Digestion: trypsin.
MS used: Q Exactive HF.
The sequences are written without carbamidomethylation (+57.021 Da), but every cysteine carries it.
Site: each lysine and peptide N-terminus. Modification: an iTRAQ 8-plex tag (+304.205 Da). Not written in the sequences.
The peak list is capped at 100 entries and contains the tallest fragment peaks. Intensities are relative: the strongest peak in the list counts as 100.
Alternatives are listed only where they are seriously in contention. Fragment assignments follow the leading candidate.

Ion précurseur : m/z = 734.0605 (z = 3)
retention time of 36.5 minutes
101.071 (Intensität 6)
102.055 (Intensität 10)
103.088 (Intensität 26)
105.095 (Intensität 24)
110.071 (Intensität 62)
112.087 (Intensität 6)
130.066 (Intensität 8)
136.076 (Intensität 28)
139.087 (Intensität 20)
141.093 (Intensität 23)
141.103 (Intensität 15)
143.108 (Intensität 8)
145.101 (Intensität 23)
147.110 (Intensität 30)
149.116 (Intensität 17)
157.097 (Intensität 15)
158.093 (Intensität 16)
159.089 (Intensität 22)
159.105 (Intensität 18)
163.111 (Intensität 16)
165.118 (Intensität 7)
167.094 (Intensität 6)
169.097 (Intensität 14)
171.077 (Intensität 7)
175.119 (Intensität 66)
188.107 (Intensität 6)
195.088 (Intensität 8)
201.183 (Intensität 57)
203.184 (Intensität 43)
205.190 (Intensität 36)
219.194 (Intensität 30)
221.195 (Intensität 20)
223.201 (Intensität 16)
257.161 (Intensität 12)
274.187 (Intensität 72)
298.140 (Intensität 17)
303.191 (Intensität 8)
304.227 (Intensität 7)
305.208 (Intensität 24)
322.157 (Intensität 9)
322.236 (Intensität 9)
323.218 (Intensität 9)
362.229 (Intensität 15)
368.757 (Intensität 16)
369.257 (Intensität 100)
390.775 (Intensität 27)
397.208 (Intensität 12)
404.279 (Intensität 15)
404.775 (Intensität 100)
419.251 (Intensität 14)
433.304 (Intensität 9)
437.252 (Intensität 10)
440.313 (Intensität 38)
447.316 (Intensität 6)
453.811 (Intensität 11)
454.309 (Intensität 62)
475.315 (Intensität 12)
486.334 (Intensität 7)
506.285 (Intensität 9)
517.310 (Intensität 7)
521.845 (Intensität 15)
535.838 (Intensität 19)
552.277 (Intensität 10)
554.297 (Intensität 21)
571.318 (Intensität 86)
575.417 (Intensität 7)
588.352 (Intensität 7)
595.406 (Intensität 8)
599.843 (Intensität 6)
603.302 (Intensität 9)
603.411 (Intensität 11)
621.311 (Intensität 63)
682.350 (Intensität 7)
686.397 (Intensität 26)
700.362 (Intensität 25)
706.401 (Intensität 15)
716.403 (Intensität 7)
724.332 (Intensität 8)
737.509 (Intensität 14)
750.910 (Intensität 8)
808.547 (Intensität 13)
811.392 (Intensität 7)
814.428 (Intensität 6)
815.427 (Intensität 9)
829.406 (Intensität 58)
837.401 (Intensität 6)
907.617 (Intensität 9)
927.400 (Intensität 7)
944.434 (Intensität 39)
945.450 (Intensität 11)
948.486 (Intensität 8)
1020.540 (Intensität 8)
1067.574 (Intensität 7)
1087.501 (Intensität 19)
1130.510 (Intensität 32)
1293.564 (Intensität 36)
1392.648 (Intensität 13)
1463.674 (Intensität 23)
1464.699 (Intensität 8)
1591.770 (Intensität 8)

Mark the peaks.
102.055 is imm E; 112.087 is imm R-NH3; 136.076 is imm Y; 141.103 is internal PA-CO; 158.093 is y1-NH3; 159.089 is imm W; 169.097 is internal PA; 175.119 is y1; 257.161 is y2-NH3; 274.187 is y2; 298.140 is internal EPA; 369.257 is b1++; 397.208 is internal PAEV; 404.775 is b2++; 454.309 is b3++; 535.838 is b4++; 554.297 is y5-NH3; 571.318 is y5; 682.350 is y6-H2O; 686.397 is b6++; 700.362 is y6; 737.509 is b1; 750.910 is b7++; 808.547 is b2; 811.392 is y7-H2O; 815.427 is b8++; 829.406 is y7; 907.617 is b3; 927.400 is y8-NH3; 944.434 is y8; 1130.510 is y9; 1293.564 is y10; 1392.648 is y11; 1463.674 is y12

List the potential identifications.
KAVYWDEEPAEVR
Match confidence: 99%

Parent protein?
SEC23-interacting protein (SEC23IP, A0A452ELU4), residues 333 to 345 (shared; other genes: 1).

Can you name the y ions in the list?
y1, y2, y5, y6, y7, y8, y9, y10, y11 and y12.